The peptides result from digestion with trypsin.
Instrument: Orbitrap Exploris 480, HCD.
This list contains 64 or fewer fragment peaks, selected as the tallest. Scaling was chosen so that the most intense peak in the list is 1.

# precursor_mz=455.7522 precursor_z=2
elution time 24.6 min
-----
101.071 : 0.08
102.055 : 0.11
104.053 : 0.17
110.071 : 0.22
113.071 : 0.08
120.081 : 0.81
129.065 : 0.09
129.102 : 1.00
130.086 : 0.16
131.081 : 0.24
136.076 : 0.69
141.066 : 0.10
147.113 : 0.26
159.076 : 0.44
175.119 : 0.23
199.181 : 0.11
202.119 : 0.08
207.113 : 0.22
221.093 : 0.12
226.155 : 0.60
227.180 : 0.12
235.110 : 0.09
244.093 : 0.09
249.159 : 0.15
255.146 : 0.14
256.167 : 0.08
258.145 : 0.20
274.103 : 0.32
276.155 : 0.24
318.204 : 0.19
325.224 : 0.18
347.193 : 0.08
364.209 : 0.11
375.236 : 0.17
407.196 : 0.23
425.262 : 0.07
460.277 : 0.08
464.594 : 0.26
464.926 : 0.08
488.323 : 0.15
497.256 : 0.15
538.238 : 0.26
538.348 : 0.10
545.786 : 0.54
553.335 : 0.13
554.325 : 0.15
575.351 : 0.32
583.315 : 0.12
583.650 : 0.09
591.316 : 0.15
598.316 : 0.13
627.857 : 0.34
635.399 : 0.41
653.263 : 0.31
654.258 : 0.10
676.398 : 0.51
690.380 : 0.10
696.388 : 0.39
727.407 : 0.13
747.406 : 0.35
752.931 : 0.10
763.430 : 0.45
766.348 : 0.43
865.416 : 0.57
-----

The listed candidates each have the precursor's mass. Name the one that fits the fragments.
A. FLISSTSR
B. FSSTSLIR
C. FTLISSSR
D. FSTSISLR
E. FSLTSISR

The answer is D.

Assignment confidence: firm, 99%
Assigned peaks: [(120.081, "immonium F"), (175.119, "y1"), (207.113, "a2"), (235.110, "b2"), (375.236, "y3"), (488.323, "y4"), (575.351, "y5"), (676.398, "y6"), (763.430, "y7")]
Another precursor seems to contribute: TGDPKVLDMMEK, charge 3, m/z 455.23; its peaks: y1 147.113, b2 159.076, b3 274.103, y2 276.155, y3 407.196, y4 538.238, b6 598.316, y5 653.263, y6 766.348, y7 865.416